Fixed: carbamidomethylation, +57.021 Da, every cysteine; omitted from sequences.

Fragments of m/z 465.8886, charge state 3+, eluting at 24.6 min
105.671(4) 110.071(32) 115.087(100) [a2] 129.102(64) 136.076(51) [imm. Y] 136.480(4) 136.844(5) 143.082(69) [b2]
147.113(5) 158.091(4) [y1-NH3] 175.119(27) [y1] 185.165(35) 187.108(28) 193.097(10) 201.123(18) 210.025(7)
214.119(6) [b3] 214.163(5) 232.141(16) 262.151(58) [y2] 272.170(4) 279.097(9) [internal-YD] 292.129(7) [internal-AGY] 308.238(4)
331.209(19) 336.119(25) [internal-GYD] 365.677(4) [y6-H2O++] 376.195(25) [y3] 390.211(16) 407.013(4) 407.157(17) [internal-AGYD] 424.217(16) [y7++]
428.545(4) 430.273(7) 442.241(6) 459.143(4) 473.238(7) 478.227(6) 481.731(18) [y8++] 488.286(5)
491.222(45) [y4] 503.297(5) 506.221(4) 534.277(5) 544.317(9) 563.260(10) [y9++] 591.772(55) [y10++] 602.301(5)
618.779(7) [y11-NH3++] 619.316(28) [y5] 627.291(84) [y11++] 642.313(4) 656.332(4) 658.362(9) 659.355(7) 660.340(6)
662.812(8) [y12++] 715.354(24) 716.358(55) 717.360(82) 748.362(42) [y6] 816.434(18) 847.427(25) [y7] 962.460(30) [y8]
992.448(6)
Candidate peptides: {"AAAGYDVEKN(+0.98)NSR": 0.80, "AAAGYDVEKNN(+0.98)SR": 0.20}
The doubt is over which residue is modified.
Measured neutral mass: 1394.644 Da

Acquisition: Taxon: Homo sapiens. Sample conditions: material: lung tissue; clinical group: lung adenocarcinoma tumor; method: nanoLC-MS/MS, Q Exactive Plus, data-dependent, label-free. For these spectra the fragmentation method was HCD.